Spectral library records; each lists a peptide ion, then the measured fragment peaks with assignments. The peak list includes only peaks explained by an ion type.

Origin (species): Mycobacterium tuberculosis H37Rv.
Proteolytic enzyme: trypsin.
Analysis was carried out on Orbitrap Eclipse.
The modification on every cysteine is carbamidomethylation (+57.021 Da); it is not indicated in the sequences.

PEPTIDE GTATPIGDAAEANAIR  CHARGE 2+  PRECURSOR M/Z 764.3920
141.066 4 b2-H2O
145.097 4 internal TA-CO
159.076 4 b2
173.092 6 internal TA
175.119 10 y1
183.149 15 internal PI-CO
211.144 7 internal PI
212.103 19 b3-H2O
286.140 6 internal IGD
313.150 6 b4-H2O
331.161 11 b4
383.194 4 internal PIGD
410.205 3 b5-H2O
473.285 3 y4
523.288 5 b6-H2O
544.320 10 y5
599.316 39 y12++
649.842 8 y13++
673.361 7 y6
676.348 3 y14-H2O++
744.401 14 y7
755.383 4 prec-H2O++
815.438 18 y8
930.462 11 y9
987.486 67 y10
1100.569 19 y11
1179.615 4 y12-H2O
1180.604 3 y12-NH3
1197.622 100 y12
1298.668 4 y13
Reliability: secure, 99%